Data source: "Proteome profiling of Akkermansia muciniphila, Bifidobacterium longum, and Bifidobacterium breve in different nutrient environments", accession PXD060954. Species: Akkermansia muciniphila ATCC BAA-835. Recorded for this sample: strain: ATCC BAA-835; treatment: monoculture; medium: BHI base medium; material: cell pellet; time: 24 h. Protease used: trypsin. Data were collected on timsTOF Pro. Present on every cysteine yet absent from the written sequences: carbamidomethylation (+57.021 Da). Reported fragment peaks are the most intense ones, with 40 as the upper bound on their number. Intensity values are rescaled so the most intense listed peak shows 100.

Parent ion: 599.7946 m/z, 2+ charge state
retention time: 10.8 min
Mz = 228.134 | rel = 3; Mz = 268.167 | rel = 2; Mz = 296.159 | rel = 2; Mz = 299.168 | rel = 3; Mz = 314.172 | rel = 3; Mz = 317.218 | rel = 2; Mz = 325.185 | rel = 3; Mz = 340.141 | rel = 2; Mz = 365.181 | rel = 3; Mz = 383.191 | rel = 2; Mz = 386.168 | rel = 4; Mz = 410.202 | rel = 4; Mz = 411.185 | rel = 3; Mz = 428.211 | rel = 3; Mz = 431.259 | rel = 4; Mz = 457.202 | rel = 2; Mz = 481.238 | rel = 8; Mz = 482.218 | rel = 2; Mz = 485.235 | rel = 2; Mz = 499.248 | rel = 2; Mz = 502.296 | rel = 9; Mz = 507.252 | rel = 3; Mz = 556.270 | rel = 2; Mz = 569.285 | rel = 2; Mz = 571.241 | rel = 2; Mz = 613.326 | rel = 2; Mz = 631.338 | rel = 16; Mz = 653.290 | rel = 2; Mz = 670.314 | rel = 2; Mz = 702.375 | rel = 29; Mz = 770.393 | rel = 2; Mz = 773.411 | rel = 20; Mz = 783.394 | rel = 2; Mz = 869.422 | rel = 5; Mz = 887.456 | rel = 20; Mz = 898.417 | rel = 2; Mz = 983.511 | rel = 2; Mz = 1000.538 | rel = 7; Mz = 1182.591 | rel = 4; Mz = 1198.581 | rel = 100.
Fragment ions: y5 770.393, b3 +LAE 314.172, b3-H2O 296.159, b4-H2O 411.185, p 1198.581
Best candidate: LAEDREYFR, 90%
Mods: none
Molecular formula: C53H79N15O17
Intensity explained: 38%
Cleavages seen: 2 of 8
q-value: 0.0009